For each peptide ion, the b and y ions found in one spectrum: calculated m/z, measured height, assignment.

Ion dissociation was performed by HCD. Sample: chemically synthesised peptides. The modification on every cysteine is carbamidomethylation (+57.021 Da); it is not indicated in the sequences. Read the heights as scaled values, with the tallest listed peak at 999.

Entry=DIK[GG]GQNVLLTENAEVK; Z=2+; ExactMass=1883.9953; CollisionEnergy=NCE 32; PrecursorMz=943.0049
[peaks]
147.113|230 "y1"
229.118|100 "b2"
246.181|270 "y2"
375.224|130 "y3"
446.261|210 "y4"
471.256|879 "b3"
528.278|60 "b4"
560.304|340 "y5"
656.336|100 "b5"
689.346|360 "y6"
770.379|70 "b6"
790.394|939 "y7"
828.949|150 "y14²⁺"
869.448|110 "b7"
903.478|689 "y8"
982.532|70 "b8"
1016.562|999 "y9"
1115.631|270 "y10"
1229.674|420 "y11"
1357.732|150 "y12"
1414.754|819 "y13"

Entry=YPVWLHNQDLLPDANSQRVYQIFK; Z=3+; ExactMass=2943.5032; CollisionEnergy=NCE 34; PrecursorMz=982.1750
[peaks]
147.113|579 "y1"
261.123|509 "b2"
268.166|170 "y4²⁺"
294.181|999 "y2"
360.192|430 "b3"
407.265|130 "y3"
535.324|110 "y4"
546.271|320 "b4"
577.275|859 "b9²⁺"
659.355|220 "b5"
677.367|370 "y11²⁺"
783.407|420 "y13²⁺"
796.414|190 "b6"
839.949|100 "y14²⁺"
896.491|70 "y15²⁺"
910.457|130 "b7"
953.557|80 "y7"
1038.516|80 "b8"
1075.055|110 "y18²⁺"
1124.069|90 "b19²⁺"
1143.585|270 "y19²⁺"
1153.542|240 "b9"
1266.627|310 "b10"
1269.630|260 "b21²⁺"
1282.690|90 "y10"
1353.727|430 "y11"
1379.711|400 "b11"
1565.807|929 "y13"

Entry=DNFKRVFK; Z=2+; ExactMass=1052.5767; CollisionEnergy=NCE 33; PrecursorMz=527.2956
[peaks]
147.113|819 "y1"
230.077|999 "b2"
294.181|380 "y2"
331.174|50 "b5²⁺"
377.146|40 "b3"
393.250|80 "y3"
412.761|480 "y6²⁺"
454.243|140 "b7²⁺"
469.782|849 "y7²⁺"
549.351|639 "y4"
661.342|210 "b5"
677.446|859 "y5"
760.410|250 "b6"
824.514|889 "y6"
907.478|340 "b7"

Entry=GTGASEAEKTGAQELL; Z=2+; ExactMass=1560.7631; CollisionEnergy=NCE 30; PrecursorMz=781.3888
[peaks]
132.102|526 "y1"
159.076|447 "b2"
216.098|460 "b3"
245.186|999 "y2"
287.135|920 "b4"
374.167|355 "b5"
503.210|302 "b6"
574.247|250 "b7"
594.778|710 "b13²⁺"
659.299|894 "b14²⁺"
703.289|342 "b8"
715.842|394 "b15²⁺"
731.393|223 "y7"
831.384|276 "b9"
859.488|539 "y8"
932.432|460 "b10"
988.531|539 "y9"
989.453|237 "b11"
1059.568|841 "y10"
1060.491|736 "b12"
1275.643|736 "y12"
1317.592|894 "b14"

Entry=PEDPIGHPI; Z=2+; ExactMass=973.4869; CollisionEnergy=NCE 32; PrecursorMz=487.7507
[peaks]
227.103|410 "b2"
229.155|999 "y2"
317.190|60 "y6²⁺"
342.130|589 "b3"
366.214|80 "y3"
373.677|110 "b7²⁺"
422.203|20 "b8²⁺"
423.235|130 "y4"
439.182|30 "b4"
536.319|40 "y5"
552.266|30 "b5"
609.288|80 "b6"
633.372|480 "y6"
746.347|220 "b7"
748.399|270 "y7"
877.441|160 "y8"

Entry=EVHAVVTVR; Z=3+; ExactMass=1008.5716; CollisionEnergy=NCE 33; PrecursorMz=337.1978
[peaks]
175.119|629 "y1"
274.187|320 "y2"
366.177|240 "b3"
375.235|999 "y3"
437.214|210 "b4"
474.303|170 "y4"
536.283|50 "b5"
573.372|20 "y5"
644.409|40 "y6"

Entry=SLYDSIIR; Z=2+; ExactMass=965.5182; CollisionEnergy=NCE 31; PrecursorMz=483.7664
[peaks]
175.119|90 "y1"
201.123|180 "b2"
288.203|30 "y2"
401.287|30 "y3"
479.214|20 "b4"
488.319|360 "y4"
603.346|450 "y5"
766.409|999 "y6"

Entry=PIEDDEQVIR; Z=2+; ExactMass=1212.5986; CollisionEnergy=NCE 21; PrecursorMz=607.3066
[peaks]
175.119|100 "y1"
211.144|539 "b2"
288.203|60 "y2"
340.187|170 "b3"
387.271|40 "y3"
455.214|100 "b4"
502.238|10 "y8²⁺"
515.330|40 "y4"
558.780|50 "y9²⁺"
570.241|90 "b5"
644.373|110 "y5"
699.283|30 "b6"
759.400|90 "y6"
827.342|20 "b7"
874.427|250 "y7"
926.410|50 "b8"
1003.469|999 "y8"
1039.494|60 "b9"
1116.553|150 "y9"

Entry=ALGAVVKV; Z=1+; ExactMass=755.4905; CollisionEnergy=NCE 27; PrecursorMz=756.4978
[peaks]
185.128|20 "b2"
242.150|80 "b3"
246.181|310 "y2"
313.187|440 "b4"
345.250|400 "y3"
412.255|999 "b5"
444.318|120 "y4"
511.324|569 "b6"
515.355|40 "y5"
572.377|130 "y6"
639.419|110 "b7"
685.461|10 "y7"

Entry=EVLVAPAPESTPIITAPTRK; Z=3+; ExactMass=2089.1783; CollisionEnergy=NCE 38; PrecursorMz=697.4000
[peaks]
147.113|130 "y1"
229.118|589 "b2"
342.202|360 "b3"
441.271|80 "b4"
498.814|30 "y9²⁺"
501.314|190 "y4"
572.352|140 "y5"
673.399|320 "y6"
705.901|180 "y13²⁺"
741.420|30 "y14²⁺"
786.483|210 "y7"
899.567|70 "y8"
996.620|999 "y9"
1097.668|100 "y10"
1184.700|190 "y11"
1313.742|30 "y12"
1410.795|180 "y13"
1481.832|30 "y14"

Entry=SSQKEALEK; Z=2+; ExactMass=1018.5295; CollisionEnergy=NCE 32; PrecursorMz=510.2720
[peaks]
147.113|999 "y1"
175.071|260 "b2"
276.155|190 "y2"
460.277|240 "y4"
466.756|360 "y8²⁺"
589.319|500 "y5"
631.305|180 "b6"
717.414|440 "y6"
845.473|270 "y7"